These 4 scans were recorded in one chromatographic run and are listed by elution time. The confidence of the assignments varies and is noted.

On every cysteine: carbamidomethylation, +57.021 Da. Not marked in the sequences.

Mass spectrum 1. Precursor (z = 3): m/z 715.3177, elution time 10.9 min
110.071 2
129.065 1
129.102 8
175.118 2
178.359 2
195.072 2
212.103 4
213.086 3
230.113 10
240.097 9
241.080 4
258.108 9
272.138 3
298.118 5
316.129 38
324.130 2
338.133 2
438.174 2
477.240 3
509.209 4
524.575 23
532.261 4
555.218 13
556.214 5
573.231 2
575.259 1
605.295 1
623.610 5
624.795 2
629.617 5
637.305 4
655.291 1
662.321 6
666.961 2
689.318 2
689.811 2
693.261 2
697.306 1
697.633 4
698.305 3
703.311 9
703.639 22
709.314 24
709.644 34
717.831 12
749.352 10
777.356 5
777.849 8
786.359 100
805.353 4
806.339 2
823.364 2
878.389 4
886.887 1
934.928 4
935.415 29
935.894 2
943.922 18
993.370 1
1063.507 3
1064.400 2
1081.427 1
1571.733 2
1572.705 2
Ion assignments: {"175.118": "y1", "477.240": "y4", "605.295": "y5", "662.321": "y6", "749.352": "y7", "878.389": "y8", "935.415": "y9", "1063.507": "y10", "532.261": "y10++", "624.795": "y12++", "689.318": "y13++", "717.831": "y14++", "1571.733": "y15", "786.359": "y15++", "943.922": "y17++", "629.617": "y17+++", "258.108": "b2", "573.231": "b4", "1081.427": "b9", "698.305": "b12++", "272.138": "y2-NH3", "777.356": "y15-H2O++", "777.849": "y15-NH3++", "886.887": "y16-NH3++", "934.928": "y17-H2O++", "240.097": "b2-H2O", "241.080": "b2-NH3", "338.133": "b3-NH3", "555.218": "b4-H2O", "693.261": "b5-NH3", "993.370": "b8-NH3", "1064.400": "b9-NH3", "230.113": "a2", "709.314": "precursor-H2O+++", "709.644": "precursor-NH3+++", "316.129": "internal PW(diox)", "324.130": "internal HGE", "438.174": "internal HGEN", "110.071": "immonium H"}
Best match: QEPW(diox)HGENAKGESGQSTNR
How sure: highly likely, 90%
Lower-ranked matches: none
Error: -0.1 ppm
Intensity explained: 76%
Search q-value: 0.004
Protein match: Semenogelin-1 (SEMG1, P04279)
Location: 395-413
Order not shown by the fragments: Q1-E2, P3-W4, N8-A9, S16-N18

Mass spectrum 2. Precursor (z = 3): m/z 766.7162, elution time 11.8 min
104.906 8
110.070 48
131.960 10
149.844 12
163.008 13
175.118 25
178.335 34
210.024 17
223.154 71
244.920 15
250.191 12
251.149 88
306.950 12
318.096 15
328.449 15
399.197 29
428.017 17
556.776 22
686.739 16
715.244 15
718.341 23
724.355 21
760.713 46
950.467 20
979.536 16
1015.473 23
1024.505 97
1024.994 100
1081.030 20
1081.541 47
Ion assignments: {"399.197": "y3", "556.776": "y9++", "1024.505": "y18++", "1081.030": "y19++", "251.149": "b2", "950.467": "b17++", "223.154": "a2", "760.713": "precursor-H2O+++", "110.070": "immonium H", "1081.541": "y19++ isotope"}
Best match: HLGGSQQLLHN(deam)KQEGRDHDK
How sure: less likely, 35%
Lower-ranked matches: HLGGSQ(deam)QLLHNKQEGRDHDK, less likely, 10%; HLGGSQQ(deam)LLHNKQEGRDHDK, less likely, 5%; HLGGSQQLLHNKQ(deam)EGRDHDK, less likely, 5%
The site of the modification is ambiguous.

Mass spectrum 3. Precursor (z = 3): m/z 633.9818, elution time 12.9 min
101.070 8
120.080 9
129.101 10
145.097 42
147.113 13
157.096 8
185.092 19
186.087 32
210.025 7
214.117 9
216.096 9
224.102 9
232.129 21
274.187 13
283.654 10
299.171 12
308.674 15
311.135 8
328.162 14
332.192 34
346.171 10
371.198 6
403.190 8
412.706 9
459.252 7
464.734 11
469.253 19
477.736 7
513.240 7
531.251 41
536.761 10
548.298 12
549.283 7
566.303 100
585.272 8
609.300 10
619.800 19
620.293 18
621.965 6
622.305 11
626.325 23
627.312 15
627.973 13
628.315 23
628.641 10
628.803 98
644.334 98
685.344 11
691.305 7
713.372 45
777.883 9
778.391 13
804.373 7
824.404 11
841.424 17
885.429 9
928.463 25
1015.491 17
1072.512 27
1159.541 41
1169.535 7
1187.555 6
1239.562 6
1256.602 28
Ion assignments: no assignments
Best match: unidentified

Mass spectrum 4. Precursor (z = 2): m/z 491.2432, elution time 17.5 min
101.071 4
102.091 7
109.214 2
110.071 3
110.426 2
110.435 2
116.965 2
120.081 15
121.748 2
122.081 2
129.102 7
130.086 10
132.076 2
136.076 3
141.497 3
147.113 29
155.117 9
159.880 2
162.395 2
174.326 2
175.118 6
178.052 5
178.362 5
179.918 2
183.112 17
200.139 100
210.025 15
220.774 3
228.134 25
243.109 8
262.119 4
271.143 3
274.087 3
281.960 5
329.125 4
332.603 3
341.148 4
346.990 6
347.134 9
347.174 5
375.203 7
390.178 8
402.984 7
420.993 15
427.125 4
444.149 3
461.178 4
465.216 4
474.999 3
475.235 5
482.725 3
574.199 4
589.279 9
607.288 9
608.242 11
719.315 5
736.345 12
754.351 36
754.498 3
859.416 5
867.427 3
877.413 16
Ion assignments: {"147.113": "y1", "607.288": "y4", "754.351": "y5", "867.427": "y6", "228.134": "b2", "375.203": "b3", "129.102": "y1-H2O", "130.086": "y1-NH3", "200.139": "a2", "482.725": "precursor-NH3++", "243.109": "internal NQ", "262.119": "internal FN", "347.134": "internal QW(diox)", "390.178": "internal FNQ", "461.178": "internal NQW(diox)", "608.242": "internal FNQW(diox)", "101.071": "immonium Q", "120.081": "immonium F"}
Best match: NLFNQW(diox)K
How sure: highly likely, 90%
Lower-ranked matches: none
Error: +0.3 ppm
Intensity explained: 56%
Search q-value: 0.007
Protein match: A-kinase anchor protein 4 (AKAP4, Q5JQC9)
Location: 410-416
Order not shown by the fragments: N4-W6

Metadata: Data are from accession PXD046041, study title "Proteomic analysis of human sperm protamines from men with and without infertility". Source organism: Homo sapiens. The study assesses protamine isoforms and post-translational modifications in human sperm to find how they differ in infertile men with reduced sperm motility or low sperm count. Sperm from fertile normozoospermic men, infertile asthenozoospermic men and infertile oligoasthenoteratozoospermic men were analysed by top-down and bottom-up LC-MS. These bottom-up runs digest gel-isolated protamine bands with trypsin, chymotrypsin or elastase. The sample: material: sperm; extract: acid-extracted protamines, gel bands of protamine 1 and 2. Protein cleavage by trypsin. The mass spectrometer used for acquisition was Orbitrap Fusion Lumos.